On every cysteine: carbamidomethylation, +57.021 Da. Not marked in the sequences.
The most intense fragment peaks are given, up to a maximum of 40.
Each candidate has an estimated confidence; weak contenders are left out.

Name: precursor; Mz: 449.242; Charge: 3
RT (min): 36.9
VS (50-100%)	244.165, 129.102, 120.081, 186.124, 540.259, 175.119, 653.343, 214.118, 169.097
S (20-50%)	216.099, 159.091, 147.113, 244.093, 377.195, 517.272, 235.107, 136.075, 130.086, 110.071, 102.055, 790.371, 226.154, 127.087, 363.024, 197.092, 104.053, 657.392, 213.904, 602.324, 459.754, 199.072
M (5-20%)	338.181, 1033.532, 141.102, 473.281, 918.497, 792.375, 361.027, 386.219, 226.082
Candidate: VNVDFNGKEVPK
Conf.: near certain, 99%
Share of listed intensity explained: 48%; Bonds covered: 7 of 11; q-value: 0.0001; Residues the ladder does not order: V1-N2, G7-V10
Peak annotations: 147.113 y1 | 244.165 y2 | 657.392 y6 | 386.219 y7(2+) | 918.497 y8 | 459.754 y8(2+) | 1033.532 y9 | 517.272 y9(2+) | 214.118 b2 | 129.102 y1-18 | 130.086 y1-17 | 226.154 y2-18 | 197.092 b2-17 | 186.124 a2 | 102.055 E immonium | 120.081 F immonium

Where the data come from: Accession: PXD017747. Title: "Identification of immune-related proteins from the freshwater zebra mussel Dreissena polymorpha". The sample under study is from Dreissena polymorpha. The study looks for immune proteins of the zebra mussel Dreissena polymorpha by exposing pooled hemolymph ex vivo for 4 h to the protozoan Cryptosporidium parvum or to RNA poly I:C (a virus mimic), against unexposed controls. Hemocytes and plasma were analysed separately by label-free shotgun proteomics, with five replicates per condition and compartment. Protease used: trypsin. Mass spectrometer: Q Exactive HF.